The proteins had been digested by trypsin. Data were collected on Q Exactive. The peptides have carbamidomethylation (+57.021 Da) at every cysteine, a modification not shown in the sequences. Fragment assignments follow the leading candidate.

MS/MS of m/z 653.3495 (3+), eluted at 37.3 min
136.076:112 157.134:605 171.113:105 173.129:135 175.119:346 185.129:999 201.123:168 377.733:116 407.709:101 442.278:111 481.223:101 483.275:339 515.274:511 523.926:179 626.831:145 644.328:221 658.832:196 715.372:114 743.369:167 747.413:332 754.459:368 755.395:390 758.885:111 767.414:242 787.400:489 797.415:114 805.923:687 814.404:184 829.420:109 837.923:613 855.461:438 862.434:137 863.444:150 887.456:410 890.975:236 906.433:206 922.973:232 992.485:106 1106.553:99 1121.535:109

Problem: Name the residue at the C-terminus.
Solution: Arginine (R).

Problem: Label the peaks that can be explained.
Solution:
a2: 157.134
AV internal: 171.113
VT-28 internal: 173.129
y1: 175.119
b2: 185.129
VT internal: 201.123
y8-64^2+: 483.275
y8^2+: 515.274
y11-64^2+: 626.831
y11^2+: 658.832
y12^2+: 715.372
y14-64^2+: 755.395
y13^2+: 758.885
y14^2+: 787.400
y15-64^2+: 805.923
y15^2+: 837.923
y16-64^2+: 855.461
y16^2+: 887.456
y17-64^2+: 890.975
y17^2+: 922.973

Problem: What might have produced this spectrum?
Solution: IAVTGSIATDHLM[+15.9949]RFPGR (secure)